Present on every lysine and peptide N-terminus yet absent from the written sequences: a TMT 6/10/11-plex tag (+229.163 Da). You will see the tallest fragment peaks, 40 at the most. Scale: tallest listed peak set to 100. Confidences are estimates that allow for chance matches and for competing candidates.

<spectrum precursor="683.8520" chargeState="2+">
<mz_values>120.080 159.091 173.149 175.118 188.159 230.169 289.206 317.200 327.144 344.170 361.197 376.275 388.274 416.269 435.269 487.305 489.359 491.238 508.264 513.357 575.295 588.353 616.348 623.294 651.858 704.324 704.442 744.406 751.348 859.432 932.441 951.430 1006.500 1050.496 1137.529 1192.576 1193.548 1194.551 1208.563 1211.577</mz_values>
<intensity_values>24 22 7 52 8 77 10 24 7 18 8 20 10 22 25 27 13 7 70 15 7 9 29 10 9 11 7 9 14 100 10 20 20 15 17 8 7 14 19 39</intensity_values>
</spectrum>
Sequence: SVAEQDFWR, probability 0.99
Mods: only the fixed ones; Formula: C59[13C]4H92N15[15N]O18; Theoretical neutral mass: 1365.6880 Da; Mass error: +1.1 ppm; Matched intensity: 72%; Backbone bonds with an ion: 8 of 8
Ion assignments: 120.080 immonium F; 159.091 immonium W; 175.118 y1; 230.169 intact tag; 289.206 a1; 317.200 b1; 344.170 y2-NH3; 361.197 y2; 388.274 a2; 416.269 b2; 487.305 b3; 491.238 y3-NH3; 508.264 y3; 588.353 a4; 616.348 b4; 623.294 y4; 744.406 b5; 751.348 y5; 859.432 b6; 951.430 y7; 1006.500 b7; 1050.496 y8; 1192.576 b8

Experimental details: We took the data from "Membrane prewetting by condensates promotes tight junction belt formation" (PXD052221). Species: Canis lupus familiaris. Sample details: strain: MDCK-II. The protease here was trypsin. Spectra were acquired on Orbitrap Fusion Lumos.